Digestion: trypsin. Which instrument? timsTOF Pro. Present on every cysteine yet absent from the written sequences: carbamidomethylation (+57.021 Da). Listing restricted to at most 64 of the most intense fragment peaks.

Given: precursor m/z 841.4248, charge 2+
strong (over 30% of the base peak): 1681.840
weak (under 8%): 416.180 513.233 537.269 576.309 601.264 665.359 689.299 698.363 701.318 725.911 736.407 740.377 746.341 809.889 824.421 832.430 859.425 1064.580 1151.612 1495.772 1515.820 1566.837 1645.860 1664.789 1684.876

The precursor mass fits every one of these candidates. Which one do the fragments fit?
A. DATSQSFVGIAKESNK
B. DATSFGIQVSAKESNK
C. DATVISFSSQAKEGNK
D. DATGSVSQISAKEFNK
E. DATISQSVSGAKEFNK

Best fit: D
b and y ions matched to peaks: 2 for A, 2 for B, 2 for C, 10 for D and 5 for E.

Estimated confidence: 99%
Ions assigned: y4 537.269 | y5 665.359 | y6 736.407 | y9 1064.580 | y10 1151.612 | y10²⁺ 576.309 | y14 1495.772 | y15 1566.837 | b8 746.341 | b9 859.425 | b6-H2O 513.233 | precursor-H2O²⁺ 832.430 | precursor 1681.840